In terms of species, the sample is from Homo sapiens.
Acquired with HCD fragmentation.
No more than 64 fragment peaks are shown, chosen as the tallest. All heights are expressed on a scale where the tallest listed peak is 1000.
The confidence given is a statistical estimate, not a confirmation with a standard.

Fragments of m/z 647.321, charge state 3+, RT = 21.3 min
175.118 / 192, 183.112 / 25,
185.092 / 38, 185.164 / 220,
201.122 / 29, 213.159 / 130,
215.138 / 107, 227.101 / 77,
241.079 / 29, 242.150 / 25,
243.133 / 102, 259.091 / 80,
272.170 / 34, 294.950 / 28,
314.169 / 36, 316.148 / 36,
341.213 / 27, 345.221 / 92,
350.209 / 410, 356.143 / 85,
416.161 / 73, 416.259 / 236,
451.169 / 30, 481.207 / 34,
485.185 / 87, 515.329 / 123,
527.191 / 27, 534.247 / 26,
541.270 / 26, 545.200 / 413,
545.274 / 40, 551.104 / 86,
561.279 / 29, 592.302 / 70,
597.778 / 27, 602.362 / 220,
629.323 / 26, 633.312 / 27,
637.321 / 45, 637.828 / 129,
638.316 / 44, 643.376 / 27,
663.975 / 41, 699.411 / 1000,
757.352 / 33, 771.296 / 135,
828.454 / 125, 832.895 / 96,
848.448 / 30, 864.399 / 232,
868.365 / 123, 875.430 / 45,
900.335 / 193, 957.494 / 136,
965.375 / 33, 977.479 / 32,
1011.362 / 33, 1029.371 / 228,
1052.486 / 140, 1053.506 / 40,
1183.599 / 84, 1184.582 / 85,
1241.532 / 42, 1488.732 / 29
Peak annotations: 175.12 (y1), 185.09 (int. PS), 185.16 (a2), 213.16 (b2), 227.10 (int. EP), 241.08 (int. EE-H2O), 242.15 (int. VAA), 259.09 (int. EE), 345.22 (y3), 350.21 (y7++), 356.14 (int. EPE), 416.16 (int. PGGGM[Oxidation]), 416.26 (y4), 485.19 (int. EPEE), 515.33 (y5), 545.20 (int. PGGGM[Oxidation]E), 592.30 (y11++), 602.36 (y6), 699.41 (y7), 757.35 (b8), 828.45 (y8), 864.40 (y17++), 957.49 (y9), 1183.60 (y11), 1241.53 (b12)
Sequence: IVPGGGM[Oxidation]EPEEEPSVAAVR [firm]
Molecular formula: C82H134N22O30S | Share of listed intensity explained: 65% | Backbone bonds with an ion: 10 of 18 | Organism: Homo sapiens | Residues whose order the peaks leave open: I1-V2, P3-E8, P9-E10, A17-V18